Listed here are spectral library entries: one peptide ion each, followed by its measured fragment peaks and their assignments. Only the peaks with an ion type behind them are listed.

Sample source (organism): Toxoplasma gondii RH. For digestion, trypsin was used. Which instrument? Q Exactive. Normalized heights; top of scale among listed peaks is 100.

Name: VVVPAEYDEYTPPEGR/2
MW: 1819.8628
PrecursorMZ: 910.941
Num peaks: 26
141.102 19 int PA-28
169.097 27 int PA
171.149 50 a2
175.119 3 y1
197.129 7 int VP
199.144 91 b2
232.141 21 y2
298.140 33 int PAE
298.213 7 b3
397.209 3 int VPAE
408.141 2 int EYD
458.236 6 y4
461.204 10 int PAEY
538.264 11 y5-17
555.289 100 y5
576.233 16 int PAEYD
656.338 30 y6
705.270 9 int PAEYDE
762.338 3 y13(2+)
819.403 25 y7
948.445 29 y8
1063.470 25 y9
1226.542 25 y10
1355.584 20 y11
1426.610 14 y12
1523.671 65 y13
Match confidence: 0.99

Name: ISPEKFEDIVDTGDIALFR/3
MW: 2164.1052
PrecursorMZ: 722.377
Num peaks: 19
173.129 65 a2
175.119 75 y1
183.113 10 b2-18
201.124 100 b2
298.141 31 int VDT-18
316.150 11 int VDT
355.198 17 int PEK
435.271 11 y3
506.310 31 y4
619.396 51 y5
734.413 19 y6
746.337 24 int PEKFED
791.445 54 y7
813.420 50 b7-18
892.488 54 y8
946.445 22 b8
989.488 21 y9-18
1007.512 79 y9
1106.575 28 y10
Match confidence: 0.99